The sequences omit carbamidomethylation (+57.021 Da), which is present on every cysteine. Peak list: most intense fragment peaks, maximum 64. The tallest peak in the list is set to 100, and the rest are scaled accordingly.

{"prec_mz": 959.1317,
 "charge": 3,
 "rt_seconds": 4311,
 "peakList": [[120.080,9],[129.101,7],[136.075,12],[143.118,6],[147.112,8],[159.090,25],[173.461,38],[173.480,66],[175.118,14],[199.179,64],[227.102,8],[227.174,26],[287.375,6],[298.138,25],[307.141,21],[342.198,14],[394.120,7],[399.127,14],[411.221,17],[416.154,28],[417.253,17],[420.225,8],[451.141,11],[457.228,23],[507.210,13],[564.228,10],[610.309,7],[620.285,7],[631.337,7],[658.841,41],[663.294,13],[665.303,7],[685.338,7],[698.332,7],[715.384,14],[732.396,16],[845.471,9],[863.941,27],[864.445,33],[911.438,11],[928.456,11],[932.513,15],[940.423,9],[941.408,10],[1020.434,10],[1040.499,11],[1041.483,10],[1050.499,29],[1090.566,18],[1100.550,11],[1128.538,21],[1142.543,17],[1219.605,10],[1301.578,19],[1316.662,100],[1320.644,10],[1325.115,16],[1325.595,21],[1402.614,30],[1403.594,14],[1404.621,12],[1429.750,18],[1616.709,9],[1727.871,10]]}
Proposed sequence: LIDDYGVEDEPAELPEGTSLTVDNKR, 99%
Modified residues: none
Chemical formula: C123H195N31O48
Calculated monoisotopic mass: 2874.3771 Da
Neutral mass: 2874.373 Da
Ion assignments: 1316.66 y12; 199.18 a2; 658.84 y12 2+; 864.45 y16 2+ isotope; 1050.50 y19 2+; 863.94 y16 2+; 227.17 b2; 298.14 internal EPA; 457.23 b4; 1128.54 y21 2+; 1090.57 y10; 1429.75 y13; 417.25 y3; 411.22 internal PAEL; 732.40 y6; 1325.12 y24 2+; 932.51 y8; 342.20 b3; 715.38 y13 2+; 175.12 y1; 136.08 imm. Y; 928.46 y17 2+; 451.14 internal DDYG; 1020.43 b9; 1219.61 y11; 1041.48 y19-H2O 2+; 845.47 y7; 227.10 internal EP; 610.31 y11 2+; 394.12 internal DDY; 620.29 b5; 631.34 y5

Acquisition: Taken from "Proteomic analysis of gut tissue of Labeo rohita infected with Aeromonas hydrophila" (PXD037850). The analysed material came from Labeo rohita. The sample: material: intestine tissue; treatment: vehicle (PBS injection); time: 48 hours post infection. Enzyme: trypsin. MS instrument: Orbitrap Fusion | fragmentation: HCD.